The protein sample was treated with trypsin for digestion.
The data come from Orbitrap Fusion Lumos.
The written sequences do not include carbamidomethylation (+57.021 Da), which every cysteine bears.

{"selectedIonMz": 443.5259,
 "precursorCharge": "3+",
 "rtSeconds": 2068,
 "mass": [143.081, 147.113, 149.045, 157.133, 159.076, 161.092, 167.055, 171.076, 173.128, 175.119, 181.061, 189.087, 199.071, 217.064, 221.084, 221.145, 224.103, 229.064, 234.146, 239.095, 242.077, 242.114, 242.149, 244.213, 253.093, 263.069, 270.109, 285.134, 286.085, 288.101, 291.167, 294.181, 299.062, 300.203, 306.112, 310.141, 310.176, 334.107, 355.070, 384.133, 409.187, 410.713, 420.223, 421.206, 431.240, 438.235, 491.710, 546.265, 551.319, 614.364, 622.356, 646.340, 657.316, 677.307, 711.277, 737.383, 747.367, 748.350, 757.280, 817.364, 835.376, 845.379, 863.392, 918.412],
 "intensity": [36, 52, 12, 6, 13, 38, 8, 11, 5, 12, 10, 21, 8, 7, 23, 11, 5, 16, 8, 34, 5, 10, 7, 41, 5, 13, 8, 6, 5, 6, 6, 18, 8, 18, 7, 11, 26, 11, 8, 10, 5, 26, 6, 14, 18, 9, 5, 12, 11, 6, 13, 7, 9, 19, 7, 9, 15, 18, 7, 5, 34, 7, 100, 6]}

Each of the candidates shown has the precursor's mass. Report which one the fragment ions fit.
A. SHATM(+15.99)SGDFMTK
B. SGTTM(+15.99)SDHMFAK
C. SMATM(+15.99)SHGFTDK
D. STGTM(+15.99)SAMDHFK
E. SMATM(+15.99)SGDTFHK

Candidate D: STGTM(+15.99)SAMDHFK. Looking at matched b and y ions, we get 1 for A, 4 for B, 1 for C, 9 for D and 2 for E.

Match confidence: 99%
Fragment annotation: 147.113 [y1]; 294.181 [y2]; 431.240 [y3]; 546.265 [y4]; 677.307 [y5]; 748.350 [y6]; 835.376 [y7]; 491.710 [y8++]; 189.087 [b2]; 817.364 [y7-H2O]; 409.187 [y7-H2O++]; 918.412 [y8-CH4SO]; 171.076 [b2-H2O]; 161.092 [a2]; 288.101 [int. GTM(+15.99)-H2O]; 306.112 [int. GTM(+15.99)]; 384.133 [int. MDH]
Looks chimeric with: M(+15.99)DAIQYK (2+), giving 263.069 [b2]; 310.176 [y2]; 334.107 [b3]; 438.235 [y3]; 551.319 [y4]; 622.356 [y5]; 737.383 [y6]